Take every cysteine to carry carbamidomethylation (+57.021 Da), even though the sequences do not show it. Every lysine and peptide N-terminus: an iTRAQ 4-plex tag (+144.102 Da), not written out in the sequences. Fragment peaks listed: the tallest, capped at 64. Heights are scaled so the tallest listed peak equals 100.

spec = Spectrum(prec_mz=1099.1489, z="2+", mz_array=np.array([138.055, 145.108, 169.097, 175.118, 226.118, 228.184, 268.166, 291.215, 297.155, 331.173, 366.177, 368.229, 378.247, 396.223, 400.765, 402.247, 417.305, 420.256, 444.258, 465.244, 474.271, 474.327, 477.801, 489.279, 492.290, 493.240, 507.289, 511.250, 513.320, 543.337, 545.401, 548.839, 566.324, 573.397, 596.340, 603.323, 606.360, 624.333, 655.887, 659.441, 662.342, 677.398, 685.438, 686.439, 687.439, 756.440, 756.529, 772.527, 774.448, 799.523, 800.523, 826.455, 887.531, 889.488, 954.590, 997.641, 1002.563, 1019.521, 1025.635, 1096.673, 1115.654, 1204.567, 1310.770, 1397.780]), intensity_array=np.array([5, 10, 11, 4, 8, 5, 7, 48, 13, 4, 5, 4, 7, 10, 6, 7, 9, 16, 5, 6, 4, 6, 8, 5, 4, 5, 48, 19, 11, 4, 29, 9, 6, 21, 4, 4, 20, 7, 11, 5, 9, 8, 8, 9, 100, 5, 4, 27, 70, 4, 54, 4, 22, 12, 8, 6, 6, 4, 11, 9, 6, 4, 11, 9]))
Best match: KGVNLPGAAVDLPAVSEK
Confidence: 0.99
Modifications: only the fixed ones
Molecular formula: C90[13C]9H169N24[15N]3O28
Monoisotopic mass: 2196.2843 Da
Precursor error: -0.5 ppm
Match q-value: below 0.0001
Neutral mass: 2196.283 Da
Residues the ladder does not order: P6-G7
Annotated peaks: 145.108 (whole tag), 169.097 (internal-PA), 226.118 (internal-PGA), 268.166 (internal-LPG), 291.215 (y1), 297.155 (internal-PGAA), 396.223 (internal-PGAAV), 402.247 (y2-H2O), 417.305 (b1), 420.256 (y2), 474.327 (b2), 489.279 (y3-H2O), 507.289 (y3), 511.250 (internal-PGAAVD), 545.401 (a3), 548.839 (b9(2+)), 573.397 (b3), 606.360 (y4), 655.887 (b11(2+)), 659.441 (a4), 677.398 (y5), 687.439 (b4), 756.440 (y6-H2O), 772.527 (a5), 774.448 (y6), 800.523 (b5), 887.531 (y7), 954.590 (b7), 997.641 (a8), 1002.563 (y8), 1025.635 (b8), 1096.673 (b9), 1310.770 (b11), 1397.780 (y13)

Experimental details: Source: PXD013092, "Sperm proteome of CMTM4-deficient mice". The biological material was derived from Mus musculus. Conditions of this sample: material: sperm; itraq mix: Cmtm4 knockout and wild type. The peptides come from proteins digested with trypsin. Instrument | Q Exactive.